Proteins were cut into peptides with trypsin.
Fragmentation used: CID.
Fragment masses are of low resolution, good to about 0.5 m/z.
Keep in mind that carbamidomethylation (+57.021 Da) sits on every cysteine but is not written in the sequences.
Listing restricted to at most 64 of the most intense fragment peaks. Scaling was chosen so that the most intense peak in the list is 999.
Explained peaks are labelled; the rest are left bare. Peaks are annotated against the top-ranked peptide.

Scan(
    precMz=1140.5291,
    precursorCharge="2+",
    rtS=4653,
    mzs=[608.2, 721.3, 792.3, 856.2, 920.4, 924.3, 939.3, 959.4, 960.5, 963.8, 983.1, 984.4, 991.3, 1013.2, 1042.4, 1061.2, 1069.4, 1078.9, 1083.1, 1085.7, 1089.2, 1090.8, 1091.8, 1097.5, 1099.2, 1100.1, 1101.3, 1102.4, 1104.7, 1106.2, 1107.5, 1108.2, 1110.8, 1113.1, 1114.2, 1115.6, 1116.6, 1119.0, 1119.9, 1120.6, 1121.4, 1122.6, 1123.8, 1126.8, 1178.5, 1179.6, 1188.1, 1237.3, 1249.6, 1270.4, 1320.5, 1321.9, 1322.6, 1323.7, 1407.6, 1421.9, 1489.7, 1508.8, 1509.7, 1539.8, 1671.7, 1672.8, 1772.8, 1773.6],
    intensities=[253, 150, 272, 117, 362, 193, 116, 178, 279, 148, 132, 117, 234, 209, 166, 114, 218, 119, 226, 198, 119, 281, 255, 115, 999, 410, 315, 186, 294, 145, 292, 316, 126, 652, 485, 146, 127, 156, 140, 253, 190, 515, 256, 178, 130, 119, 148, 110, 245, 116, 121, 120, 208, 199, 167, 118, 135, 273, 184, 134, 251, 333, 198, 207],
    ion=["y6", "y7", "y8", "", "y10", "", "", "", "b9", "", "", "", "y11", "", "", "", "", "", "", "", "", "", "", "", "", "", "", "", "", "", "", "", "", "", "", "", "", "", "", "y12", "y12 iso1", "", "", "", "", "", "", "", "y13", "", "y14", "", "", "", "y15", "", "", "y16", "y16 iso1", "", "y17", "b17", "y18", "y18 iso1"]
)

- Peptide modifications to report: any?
  No, none to report.

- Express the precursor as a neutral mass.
  2279.044 Da, the result of (m/z minus 1.00728) times 2.

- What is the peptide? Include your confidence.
  - GFGFVTYTSAEEAGAAITGMDGK: secure

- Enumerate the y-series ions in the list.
  y6, y7, y8, y10, y11, y12, y13, y14, y15, y16, y17 and y18.

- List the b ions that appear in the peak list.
  b9 and b17.

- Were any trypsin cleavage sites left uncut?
  None.

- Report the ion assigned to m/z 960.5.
  Peak at m/z 960.5, assigned b9: the first 9 residues (GFGFVTYTS), charge 1+.